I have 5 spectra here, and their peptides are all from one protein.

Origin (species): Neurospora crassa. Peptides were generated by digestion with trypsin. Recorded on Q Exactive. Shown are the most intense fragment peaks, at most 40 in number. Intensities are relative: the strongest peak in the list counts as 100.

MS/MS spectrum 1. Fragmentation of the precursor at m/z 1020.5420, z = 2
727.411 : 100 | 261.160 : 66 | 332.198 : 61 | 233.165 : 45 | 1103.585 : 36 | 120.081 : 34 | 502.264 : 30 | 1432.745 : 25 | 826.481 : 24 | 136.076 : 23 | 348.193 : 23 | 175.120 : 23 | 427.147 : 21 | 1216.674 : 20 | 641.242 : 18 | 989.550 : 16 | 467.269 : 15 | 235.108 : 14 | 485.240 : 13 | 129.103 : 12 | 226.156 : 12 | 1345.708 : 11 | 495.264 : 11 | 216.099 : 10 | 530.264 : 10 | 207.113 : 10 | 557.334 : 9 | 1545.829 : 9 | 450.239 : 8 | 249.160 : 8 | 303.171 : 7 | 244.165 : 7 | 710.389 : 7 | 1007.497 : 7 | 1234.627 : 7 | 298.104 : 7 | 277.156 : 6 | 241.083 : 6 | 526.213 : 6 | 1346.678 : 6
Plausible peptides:
1. FLAYLSEINYVPKPTER: 99%
Peak labels:
175.12	y1
502.26	y4
727.41	y6
826.48	y7
989.55	y8
1103.59	y9
1216.67	y10
1345.71	y11
1432.75	y12
1545.83	y13
261.16	b2
332.20	b3
495.26	b4
485.24	y4-NH3
710.39	y6-NH3
233.17	a2
467.27	a4
207.11	internal AY-CO
226.16	internal PK
235.11	internal AY
249.16	internal YL-CO
277.16	internal YL
348.19	internal LAY
120.08	immonium F
136.08	immonium Y

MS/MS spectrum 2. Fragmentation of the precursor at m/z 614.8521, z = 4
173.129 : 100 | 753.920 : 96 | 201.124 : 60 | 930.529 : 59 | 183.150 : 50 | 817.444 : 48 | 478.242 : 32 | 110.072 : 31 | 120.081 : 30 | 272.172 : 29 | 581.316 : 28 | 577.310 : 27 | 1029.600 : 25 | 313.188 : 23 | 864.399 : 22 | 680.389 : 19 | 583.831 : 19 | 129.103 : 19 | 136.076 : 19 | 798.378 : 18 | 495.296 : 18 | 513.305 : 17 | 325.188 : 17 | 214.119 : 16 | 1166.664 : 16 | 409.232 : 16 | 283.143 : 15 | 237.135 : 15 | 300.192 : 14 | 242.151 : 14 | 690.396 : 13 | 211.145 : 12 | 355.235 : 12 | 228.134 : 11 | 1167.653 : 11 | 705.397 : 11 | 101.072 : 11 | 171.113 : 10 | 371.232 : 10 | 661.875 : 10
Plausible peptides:
1. TVVAAALNPIPSGVHVIHVTAHPR: 99%
Peak labels:
272.17	y2
409.23	y3
581.32	y5
680.39	y6
817.44	y7
930.53	y8
1029.60	y9
1166.66	y10
583.83	y10++
661.88	y12++
705.40	y13++
753.92	y14++
201.12	b2
300.19	b3
371.23	b4
513.31	b6
495.30	b6-H2O
173.13	a2
171.11	internal VA
183.15	internal PI-CO
211.15	internal PI
214.12	internal AAA
228.13	internal LN
237.14	internal VH
242.15	internal VAA
313.19	internal VAAA
325.19	internal LNP
478.24	internal PSGVH
577.31	internal PSGVHV
110.07	immonium H

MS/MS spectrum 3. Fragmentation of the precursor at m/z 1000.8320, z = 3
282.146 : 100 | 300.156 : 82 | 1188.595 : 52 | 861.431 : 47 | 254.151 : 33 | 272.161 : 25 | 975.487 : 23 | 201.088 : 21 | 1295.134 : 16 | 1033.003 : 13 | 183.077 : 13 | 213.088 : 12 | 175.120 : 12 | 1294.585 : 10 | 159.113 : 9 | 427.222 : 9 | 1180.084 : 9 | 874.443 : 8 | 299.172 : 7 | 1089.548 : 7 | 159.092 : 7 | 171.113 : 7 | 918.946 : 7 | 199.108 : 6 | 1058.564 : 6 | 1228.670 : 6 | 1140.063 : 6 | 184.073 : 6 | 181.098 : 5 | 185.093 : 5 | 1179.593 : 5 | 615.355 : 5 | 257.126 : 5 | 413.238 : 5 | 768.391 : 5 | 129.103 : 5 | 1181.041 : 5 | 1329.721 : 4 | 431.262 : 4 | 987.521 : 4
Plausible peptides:
1. (+42.01)-ASVLPDPTIDLDWSGYVGSIQEHFRR: 99%
Peak labels:
175.12	y1
615.36	y4
1228.67	y10
768.39	y13++
861.43	y14++
918.95	y15++
975.49	y16++
1033.00	y17++
1089.55	y18++
1140.06	y19++
1188.60	y20++
201.09	b2
300.16	b3
413.24	b4
1179.59	y20-H2O++
1180.08	y20-NH3++
183.08	b2-H2O
282.15	b3-H2O
272.16	a3
171.11	internal PT-CO
181.10	internal PT-H2O
185.09	internal PD-CO
199.11	internal PT
213.09	internal PD
427.22	internal DPTI
159.09	immonium W

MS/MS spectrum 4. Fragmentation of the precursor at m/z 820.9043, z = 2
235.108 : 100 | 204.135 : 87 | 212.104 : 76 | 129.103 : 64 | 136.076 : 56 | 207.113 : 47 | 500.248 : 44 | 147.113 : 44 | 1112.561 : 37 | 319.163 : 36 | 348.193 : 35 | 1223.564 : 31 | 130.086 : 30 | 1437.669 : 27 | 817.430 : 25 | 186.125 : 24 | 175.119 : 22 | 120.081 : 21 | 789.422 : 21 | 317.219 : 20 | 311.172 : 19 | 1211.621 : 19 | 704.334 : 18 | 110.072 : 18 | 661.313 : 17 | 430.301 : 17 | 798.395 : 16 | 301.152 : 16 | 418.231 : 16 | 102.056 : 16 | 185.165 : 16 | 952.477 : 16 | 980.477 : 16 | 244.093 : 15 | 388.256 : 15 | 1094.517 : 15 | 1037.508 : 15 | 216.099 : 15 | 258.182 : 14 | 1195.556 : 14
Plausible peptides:
1. LRDDGFLYGGEVDGK: 99%
Peak labels:
147.11	y1
204.14	y2
319.16	y3
418.23	y4
661.31	y7
500.25	b4
704.33	b6
817.43	b7
980.48	b8
1037.51	b9
1094.52	b10
1223.56	b11
1437.67	b13
129.10	y1-H2O
130.09	y1-NH3
186.13	y2-H2O
301.15	y3-H2O
789.42	a7
244.09	internal GGE
102.06	immonium E
120.08	immonium F
136.08	immonium Y

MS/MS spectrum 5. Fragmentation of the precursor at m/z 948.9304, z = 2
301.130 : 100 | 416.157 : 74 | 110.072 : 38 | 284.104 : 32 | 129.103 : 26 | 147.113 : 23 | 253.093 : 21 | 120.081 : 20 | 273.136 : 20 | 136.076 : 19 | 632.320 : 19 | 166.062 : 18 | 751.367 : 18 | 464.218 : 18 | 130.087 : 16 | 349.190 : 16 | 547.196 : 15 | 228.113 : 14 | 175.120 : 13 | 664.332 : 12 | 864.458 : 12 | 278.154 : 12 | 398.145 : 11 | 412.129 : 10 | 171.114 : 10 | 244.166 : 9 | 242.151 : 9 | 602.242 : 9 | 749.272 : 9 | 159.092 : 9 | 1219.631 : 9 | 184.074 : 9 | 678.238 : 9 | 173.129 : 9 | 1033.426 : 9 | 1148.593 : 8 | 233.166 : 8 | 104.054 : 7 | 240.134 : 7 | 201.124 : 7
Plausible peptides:
1. YHDMMAANVLSTVDAMK: 90%
Peak labels:
147.11	y1
278.15	y2
349.19	y3
464.22	y4
664.33	y6
751.37	y7
864.46	y8
1148.59	y11
1219.63	y12
301.13	b2
416.16	b3
547.20	b4
678.24	b5
749.27	b6
1033.43	b9
129.10	y1-H2O
130.09	y1-NH3
398.15	b3-H2O
273.14	a2
173.13	internal LS-CO
201.12	internal LS
253.09	internal HD
104.05	immonium M
110.07	immonium H
136.08	immonium Y

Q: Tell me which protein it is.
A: Alpha-aminoadipate reductase (lys-3, Q1K933).

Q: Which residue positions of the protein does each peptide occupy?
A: ASVLPDPTIDLDWSGYVGSIQEHFRR (2-27), LRDDGFLYGGEVDGK (162-176), YHDMMAANVLSTVDAMK (859-875), TVVAAALNPIPSGVHVIHVTAHPR (1006-1029), FLAYLSEINYVPKPTER (1131-1147).

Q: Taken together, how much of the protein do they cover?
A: 99 of 1174 residues; coverage 8%.